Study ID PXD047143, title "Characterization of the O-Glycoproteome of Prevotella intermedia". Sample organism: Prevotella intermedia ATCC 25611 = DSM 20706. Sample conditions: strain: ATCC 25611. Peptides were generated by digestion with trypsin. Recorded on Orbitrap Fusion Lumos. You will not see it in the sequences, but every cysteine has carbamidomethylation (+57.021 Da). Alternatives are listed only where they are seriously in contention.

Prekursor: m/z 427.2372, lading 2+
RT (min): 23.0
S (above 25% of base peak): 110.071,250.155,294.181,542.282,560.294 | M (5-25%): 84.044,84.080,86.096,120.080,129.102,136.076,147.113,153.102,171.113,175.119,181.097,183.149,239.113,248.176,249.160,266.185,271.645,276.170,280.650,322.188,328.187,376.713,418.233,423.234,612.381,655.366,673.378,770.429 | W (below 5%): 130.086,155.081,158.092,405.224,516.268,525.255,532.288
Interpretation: T[Dehydrated]PLHTFR 0.85; or anything else 0.15
Elemental formula: C40H60N12O9 | Monoisotopic mass: 852.4606 Da | Share of listed intensity explained: 76% | Bonds covered: 6 of 6 | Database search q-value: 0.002 | Neutral mass: 852.460 Da | Residues whose order the peaks leave open: none
Identified fragments:
175.119 → y1 +R
322.188 → y2 +F
423.234 → y3 +T
560.294 → y4 +H
280.650 → y4 2+
673.378 → y5 +L
770.429 → y6 +P
181.097 → b2 +T[Dehydrated]P
294.181 → b3 +L
532.288 → b5 +HT
158.092 → y1-NH3
405.224 → y3-H2O
542.282 → y4-H2O
271.645 → y4-H2O 2+
655.366 → y5-H2O
328.187 → y5-H2O 2+
376.713 → y6-H2O 2+
276.170 → b3-H2O
153.102 → a2
266.185 → a3
418.233 → parent-H2O 2+
239.113 → internal HT
86.096 → L/I immonium
110.071 → H immonium
120.080 → F immonium